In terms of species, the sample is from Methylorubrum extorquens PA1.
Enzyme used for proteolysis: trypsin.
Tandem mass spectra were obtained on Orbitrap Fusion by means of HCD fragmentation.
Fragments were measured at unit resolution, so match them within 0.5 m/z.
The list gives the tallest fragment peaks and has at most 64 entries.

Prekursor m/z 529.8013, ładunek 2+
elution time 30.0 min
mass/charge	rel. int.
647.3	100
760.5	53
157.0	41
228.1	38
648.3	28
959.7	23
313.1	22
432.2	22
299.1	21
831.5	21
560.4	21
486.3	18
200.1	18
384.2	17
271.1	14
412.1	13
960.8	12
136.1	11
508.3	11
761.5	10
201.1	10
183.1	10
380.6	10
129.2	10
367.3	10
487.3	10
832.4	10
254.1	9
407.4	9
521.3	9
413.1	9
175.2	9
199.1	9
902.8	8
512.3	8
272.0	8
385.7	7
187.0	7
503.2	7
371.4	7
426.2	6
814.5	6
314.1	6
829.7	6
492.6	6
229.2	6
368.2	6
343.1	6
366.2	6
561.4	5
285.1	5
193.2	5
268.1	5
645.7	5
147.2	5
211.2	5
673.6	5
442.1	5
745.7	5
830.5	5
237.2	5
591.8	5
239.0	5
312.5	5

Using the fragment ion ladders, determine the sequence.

The precursor has m/z 529.8013 and charge 2+, which gives a neutral mass of 1057.588 Da.

In the y series, reading runs from the C-terminus and begins at water plus a proton (19.018):
y1 175.2: +156.2 = R
y(n) 432.2: +257.0 = maybe A + W, or C(+57.02) + P, or E + K/Q, or R + T; order not shown
y(n) 560.4: +128.2 = K/Q
y(n) 647.3: +86.9 = S
y(n) 760.5: +113.2 = L/I
y(n) 831.5: +71.0 = A
y(n) 959.7: +128.2 = maybe K/Q, or A + G; order not shown
Beyond the last y ion, up to the whole peptide (MH+): 98.9 = V

Beginning at a proton (1.007), read the b ions from the N-terminus:
b(n) 157.0: +156.0 = maybe R, or G + V; order not shown
b(n) 228.1: +71.1 = A
b(n) 299.1: +71.0 = A
b(n) 412.1: +113.0 = L/I

Across the two ladders, b 157.0 to the complement of y 959.7: 57.1 = G

That gives VGAALS(K/Q)<257.0>R; these steps do not settle the rest. L stands for leucine or isoleucine, which have the same mass.

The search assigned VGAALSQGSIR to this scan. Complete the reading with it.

257.0 = GSI (calculated 257.138)
Calculated mass 1057.588 Da; observed 1057.588 Da.

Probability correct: 99%
Ion assignments:
175.2 → y(1)
432.2 → y(4)
560.4 → y(5)
647.3 → y(6)
760.5 → y(7)
831.5 → y(8)
959.7 → y(10)
157.0 → b(2)
228.1 → b(3)
299.1 → b(4)
412.1 → b(5)
814.5 → y(8)-NH3
129.2 → a(2)
200.1 → a(3)
271.1 → a(4) or y(2)-NH3
561.4 → y(5) isotope
648.3 → y(6) isotope
761.5 → y(7) isotope
832.4 → y(8) isotope
960.8 → y(10) isotope